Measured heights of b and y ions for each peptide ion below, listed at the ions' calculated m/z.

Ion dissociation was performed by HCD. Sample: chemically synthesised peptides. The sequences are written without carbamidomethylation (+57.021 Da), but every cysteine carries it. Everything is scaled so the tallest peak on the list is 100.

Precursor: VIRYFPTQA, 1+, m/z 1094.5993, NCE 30
218.114 (19) y2
319.161 (11) y3
369.261 (39) b3
416.214 (100) y4
532.324 (15) b4
563.282 (20) y5
679.393 (16) b5
1005.552 (18) b8

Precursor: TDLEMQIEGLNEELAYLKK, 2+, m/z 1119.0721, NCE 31
147.113 (9) y1
217.082 (31) b2
275.208 (31) y2
330.166 (57) b3
388.292 (29) y3
459.209 (100) b4
551.355 (41) y4
590.249 (37) b5
622.392 (31) y5
703.880 (2) y12^2
718.308 (46) b6
735.476 (22) y6
760.422 (4) y13^2
824.451 (5) y14^2
831.392 (22) b7
864.519 (16) y7
889.971 (12) y15^2
954.493 (3) y16^2
960.434 (7) b8
993.562 (11) y8
1011.035 (6) y17^2
1017.456 (7) b9
1107.604 (37) y9
1130.540 (3) b10
1220.688 (15) y10
1244.583 (1) b11
1277.710 (84) y11
1406.753 (98) y12
1519.837 (52) y13
1615.752 (1) b14
1647.895 (20) y14
1778.936 (14) y15
1907.978 (2) y16

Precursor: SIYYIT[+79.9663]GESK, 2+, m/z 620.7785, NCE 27
147.113 (4) y1
201.123 (45) b2
234.145 (6) y2
364.187 (20) b3
420.209 (15) y4
439.189 (2) y7^2
520.720 (36) y8^2
527.250 (5) b4
577.262 (1) y9^2
601.223 (10) y5
714.307 (27) y6
877.370 (48) y7
878.370 (12) b7
1040.434 (100) y8

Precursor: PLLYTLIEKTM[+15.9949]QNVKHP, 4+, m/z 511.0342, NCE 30
116.071 (69) y1
211.144 (67) b2
253.130 (25) y2
324.228 (40) b3
447.571 (14) y11^3
485.742 (16) y8^2
487.292 (26) b4
549.790 (23) y9^2
588.339 (46) b5
610.998 (12) y15^3
614.311 (100) y10^2
642.689 (25) b16^3
670.853 (83) y11^2
701.423 (22) b6
727.395 (36) y12^2
777.919 (44) y13^2
859.451 (40) y14^2

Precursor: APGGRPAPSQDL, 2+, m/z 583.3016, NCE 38
132.102 (65) y1
169.097 (48) b2
226.119 (10) b3
247.129 (74) y2
268.651 (23) b6^2
283.140 (3) b4
304.169 (10) b7^2
352.696 (11) b8^2
375.187 (10) y3
396.212 (8) b9^2
439.241 (58) b5
460.241 (6) b10^2
462.219 (5) y4
517.754 (11) b11^2
536.294 (95) b6
547.783 (23) y11^2
559.272 (34) y5
607.331 (90) b7
704.384 (5) b8
727.362 (6) y7
791.416 (44) b9
883.463 (2) y8
919.474 (35) b10
940.485 (11) y9
997.506 (100) y10
1034.501 (35) b11
1094.559 (21) y11

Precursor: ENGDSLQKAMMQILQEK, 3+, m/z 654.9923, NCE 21
147.113 (17) y1
244.093 (24) b2
276.155 (14) y2
379.724 (19) y6^2
404.214 (33) y3
445.244 (48) y7^2
472.228 (5) b9^2
510.764 (24) y8^2
517.298 (93) y4
537.748 (7) b10^2
603.268 (7) b11^2
610.331 (33) y10^2
630.382 (81) y5
667.297 (14) b12^2
674.360 (48) y11^2
723.839 (12) b13^2
730.902 (33) y12^2
758.441 (79) y6
774.418 (62) y13^2
831.931 (14) y14^2
860.442 (100) y15^2
889.481 (86) y7
917.464 (7) y16^2
1020.522 (29) y8
1074.488 (12) b10

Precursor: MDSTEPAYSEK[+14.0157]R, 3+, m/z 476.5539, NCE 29
175.119 (5) y1
247.075 (25) b2
317.230 (12) y2
334.107 (3) b3
348.687 (3) y5^2
432.732 (100) y7^2
446.272 (1) y3
497.254 (14) y8^2
533.304 (7) y4
547.777 (14) y9^2
591.293 (75) y10^2
648.807 (86) y11^2
696.367 (10) y5
767.405 (8) y6
864.457 (67) y7
993.500 (8) y8